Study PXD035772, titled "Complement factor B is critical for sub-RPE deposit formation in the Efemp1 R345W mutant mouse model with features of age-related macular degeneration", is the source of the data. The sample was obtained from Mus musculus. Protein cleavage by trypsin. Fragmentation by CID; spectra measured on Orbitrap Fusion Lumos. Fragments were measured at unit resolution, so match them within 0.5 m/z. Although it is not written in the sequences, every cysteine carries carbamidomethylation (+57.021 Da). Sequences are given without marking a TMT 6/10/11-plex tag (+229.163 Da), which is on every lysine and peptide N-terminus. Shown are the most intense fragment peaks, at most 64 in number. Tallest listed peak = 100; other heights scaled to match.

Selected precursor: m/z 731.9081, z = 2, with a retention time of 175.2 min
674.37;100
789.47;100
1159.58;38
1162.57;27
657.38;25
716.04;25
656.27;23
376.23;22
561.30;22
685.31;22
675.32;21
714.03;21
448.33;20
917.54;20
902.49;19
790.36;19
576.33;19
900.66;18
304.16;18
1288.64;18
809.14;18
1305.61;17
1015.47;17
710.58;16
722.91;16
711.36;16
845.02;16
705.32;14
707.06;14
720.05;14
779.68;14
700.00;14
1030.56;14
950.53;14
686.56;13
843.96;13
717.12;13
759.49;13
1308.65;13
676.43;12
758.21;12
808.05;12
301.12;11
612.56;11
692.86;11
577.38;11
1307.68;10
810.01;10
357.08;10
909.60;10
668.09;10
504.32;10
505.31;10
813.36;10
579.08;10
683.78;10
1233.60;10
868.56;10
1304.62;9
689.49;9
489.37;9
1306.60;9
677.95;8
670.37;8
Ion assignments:
ion	m/z
b1	301.12
y2	304.16
b2	448.33
b3	561.30
y5-H2O or b4-H2O	656.27
y5 or b4	674.37
prec-H2O++	722.91
y6 or b5	789.47
y7	902.49
b6	917.54
y8	1015.47
b7	1030.56
b8	1159.58
y9	1162.57
b9	1288.64
Plausible peptides: {"AFILDQLEER": 0.99}
PTMs: only the fixed ones; Chemical formula: C63[13C]4H108N15[15N]O20; Theoretical neutral mass: 1461.8030 Da; Explained intensity: 41%; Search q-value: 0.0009; Source protein: Myosin, heavy chain 15 (Myh15, E9Q264); Residues: 758-767; Observed mass: 1461.802 Da